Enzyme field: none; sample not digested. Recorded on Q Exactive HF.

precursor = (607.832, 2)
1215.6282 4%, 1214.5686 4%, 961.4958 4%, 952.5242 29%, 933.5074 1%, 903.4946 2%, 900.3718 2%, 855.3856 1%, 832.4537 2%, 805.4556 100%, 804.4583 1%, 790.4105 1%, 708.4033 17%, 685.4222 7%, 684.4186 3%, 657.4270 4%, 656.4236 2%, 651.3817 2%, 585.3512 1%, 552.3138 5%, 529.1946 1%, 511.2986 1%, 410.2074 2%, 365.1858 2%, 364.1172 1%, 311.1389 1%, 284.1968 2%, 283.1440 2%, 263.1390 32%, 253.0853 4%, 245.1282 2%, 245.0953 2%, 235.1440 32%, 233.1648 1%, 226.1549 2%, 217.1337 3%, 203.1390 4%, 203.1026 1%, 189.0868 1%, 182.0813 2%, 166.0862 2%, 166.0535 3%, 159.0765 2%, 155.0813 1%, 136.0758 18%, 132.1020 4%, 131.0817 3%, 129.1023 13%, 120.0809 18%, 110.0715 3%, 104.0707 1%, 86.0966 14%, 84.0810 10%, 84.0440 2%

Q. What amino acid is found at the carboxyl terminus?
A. It is tyrosine (Y).

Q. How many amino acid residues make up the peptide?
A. Number of residues: 10.

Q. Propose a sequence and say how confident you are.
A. YVFPGVTRLY [confident]

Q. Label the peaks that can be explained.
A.
- 182.0813: y1
- 552.3138: y4
- 651.3817: y5
- 708.4033: y6
- 805.4556: y7
- 952.5242: y8
- 263.1390: b2
- 410.2074: b3
- 245.1282: b2-H2O
- 235.1440: a2
- 155.0813: internal PG
- 511.2986: internal PGVTR
- 86.0966: immonium L/I
- 120.0809: immonium F
- 136.0758: immonium Y

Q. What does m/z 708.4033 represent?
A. m/z 708.4033 is due to y6, that is, the last 6 residues (GVTRLY), charge 1+.

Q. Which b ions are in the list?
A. b2 and b3.

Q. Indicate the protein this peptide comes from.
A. Speriolin-like protein (SPATC1L, Q9H0A9, Homo sapiens), residues 210 to 219.

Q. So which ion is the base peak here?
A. That's y7 at m/z 805.4556, in other words the last 7 residues (PGVTRLY), charge 1+.